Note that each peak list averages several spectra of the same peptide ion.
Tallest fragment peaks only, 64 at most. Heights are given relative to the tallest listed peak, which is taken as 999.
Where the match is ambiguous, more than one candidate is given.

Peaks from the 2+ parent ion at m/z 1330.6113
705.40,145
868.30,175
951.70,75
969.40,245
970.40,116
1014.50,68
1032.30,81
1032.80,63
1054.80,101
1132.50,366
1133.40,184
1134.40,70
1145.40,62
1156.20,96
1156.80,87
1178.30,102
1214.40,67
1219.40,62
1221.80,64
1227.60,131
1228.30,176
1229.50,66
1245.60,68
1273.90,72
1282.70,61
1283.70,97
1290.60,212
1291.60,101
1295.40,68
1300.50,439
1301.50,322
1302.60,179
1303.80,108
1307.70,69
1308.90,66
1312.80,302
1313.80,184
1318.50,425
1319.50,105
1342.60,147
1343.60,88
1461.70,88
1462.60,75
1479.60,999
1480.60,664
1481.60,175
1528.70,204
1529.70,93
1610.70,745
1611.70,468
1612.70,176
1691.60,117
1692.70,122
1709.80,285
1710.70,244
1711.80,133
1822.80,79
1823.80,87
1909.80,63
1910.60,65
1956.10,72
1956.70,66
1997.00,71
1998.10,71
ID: SMMSVQSSLVMHPIYTYGSEEQR
Posterior probability: 99%
Alternatives: none
Calculated mass: 2659.2080 Da
Peak identities: 705.40 -> y_6, 868.30 -> y_7, 969.40 -> y_8, 970.40 -> y_8 M+1, 1132.50 -> y_9, 1133.40 -> y_9 M+1, 1156.20 -> y_20++, 1221.80 -> y_21++, 1227.60 -> y_10-H2O, 1245.60 -> y_10, 1290.60 -> a_12, 1300.50 -> b_12-H2O, 1301.50 -> b_12-H2O M+1, 1318.50 -> b_12, 1319.50 -> b_12 M+1, 1342.60 -> y_11, 1343.60 -> y_11 M+1, 1461.70 -> y_12-H2O, 1479.60 -> y_12, 1480.60 -> y_12 M+1, 1528.70 -> b_14, 1529.70 -> b_14 M+1, 1610.70 -> y_13, 1611.70 -> y_13 M+1, 1709.80 -> y_14, 1710.70 -> y_14 M+1, 1822.80 -> y_15, 1823.80 -> y_15 M+1, 1909.80 -> y_16, 1997.00 -> y_17, 1998.10 -> y_17 M+1

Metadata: The biological material was derived from Rattus norvegicus. The technique used to fragment the peptides was CID. Expect fragment mass errors of up to 0.5 m/z.